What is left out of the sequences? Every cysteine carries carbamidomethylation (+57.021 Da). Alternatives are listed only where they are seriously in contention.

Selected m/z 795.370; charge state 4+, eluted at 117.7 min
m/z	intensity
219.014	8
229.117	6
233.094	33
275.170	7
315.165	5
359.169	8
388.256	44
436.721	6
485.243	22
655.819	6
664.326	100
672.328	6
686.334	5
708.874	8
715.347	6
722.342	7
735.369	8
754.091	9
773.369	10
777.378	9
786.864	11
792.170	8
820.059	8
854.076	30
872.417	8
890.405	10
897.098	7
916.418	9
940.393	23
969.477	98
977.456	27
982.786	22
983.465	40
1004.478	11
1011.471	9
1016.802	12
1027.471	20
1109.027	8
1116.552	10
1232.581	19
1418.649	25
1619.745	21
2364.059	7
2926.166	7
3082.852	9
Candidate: MTSNGETQIFRDELNDPNFPHTMDLGAK
Posterior probability: 90%
Formula: C135H208N38O47S2
Intensity explained: 53%
Cleavages seen: 12 of 27
Protein match: UDP-glucuronosyltransferase (ugt-62, Q21603)
Position in protein: 221-248
Observed mass: 3177.451 Da
Identified fragments: 664.326 = y12++, 969.477 = y9+, 388.256 = y4+, 233.094 = b2+, 485.243 = y9++, 982.786 = y26+++, 1116.552 = y10+, 777.378 = y20+++, 1011.471 = b27+++, 820.059 = y21+++, 359.169 = int PNF, 872.417 = y8+, 735.369 = y7+, 1109.027 = y19++, 275.170 = y3+, 655.819 = y12-NH3++, 436.721 = y8++, 229.117 = int DL

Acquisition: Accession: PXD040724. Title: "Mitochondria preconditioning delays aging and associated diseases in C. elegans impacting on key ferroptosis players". The sample comes from Caenorhabditis elegans. The digest was prepared with trypsin. Instrument | Q Exactive.